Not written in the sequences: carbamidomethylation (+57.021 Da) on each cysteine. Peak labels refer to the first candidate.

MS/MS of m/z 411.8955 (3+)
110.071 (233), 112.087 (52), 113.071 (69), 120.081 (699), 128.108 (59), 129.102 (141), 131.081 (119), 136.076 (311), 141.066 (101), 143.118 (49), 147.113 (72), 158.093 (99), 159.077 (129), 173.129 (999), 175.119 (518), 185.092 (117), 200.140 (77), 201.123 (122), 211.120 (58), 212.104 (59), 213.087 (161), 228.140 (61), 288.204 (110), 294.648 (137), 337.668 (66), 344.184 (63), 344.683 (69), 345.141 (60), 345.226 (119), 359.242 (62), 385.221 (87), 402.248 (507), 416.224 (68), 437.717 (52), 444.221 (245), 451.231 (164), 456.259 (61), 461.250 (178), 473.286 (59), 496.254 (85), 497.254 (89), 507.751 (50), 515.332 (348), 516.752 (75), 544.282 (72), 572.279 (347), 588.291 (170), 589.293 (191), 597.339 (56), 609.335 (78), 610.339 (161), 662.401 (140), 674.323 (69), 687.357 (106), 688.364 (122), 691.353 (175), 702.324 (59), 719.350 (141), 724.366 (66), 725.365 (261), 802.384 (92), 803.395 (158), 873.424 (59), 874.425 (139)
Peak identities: 112.09 -> imm. R-NH3 | 120.08 -> imm. F | 158.09 -> b3^2 | 175.12 -> y1 | 211.12 -> b2-NH3 | 288.20 -> y2 | 345.14 -> int. SEQ | 385.22 -> y3-NH3 | 402.25 -> y3 | 416.22 -> a4 | 444.22 -> b4 | 515.33 -> y4 | 544.28 -> a5 | 572.28 -> b5 | 662.40 -> y5 | 691.35 -> a6 | 702.32 -> b6-NH3 | 719.35 -> b6
Best hit: ARSEQFINLR (almost certain)
Mass error: +1.7 ppm
Share of listed intensity explained: 39%
Backbone bonds with an ion: 7 of 9
Protein match: Calpain-1 catalytic subunit (CAPN1, P07384)
Organism: Homo sapiens
Measured neutral mass: 1232.665 Da
Residues whose order the peaks leave open: A1-S3

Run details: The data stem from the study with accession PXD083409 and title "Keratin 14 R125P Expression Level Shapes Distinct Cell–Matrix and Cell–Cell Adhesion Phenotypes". Sample organism: Homo sapiens. Sample conditions: material: integrin adhesion complexes from keratinocytes; time: 72 h culture; extract: DTBP-crosslinked integrin adhesion complex isolation, in-gel trypsin digestion. The digesting enzyme was trypsin. MS instrument: Q Exactive HF.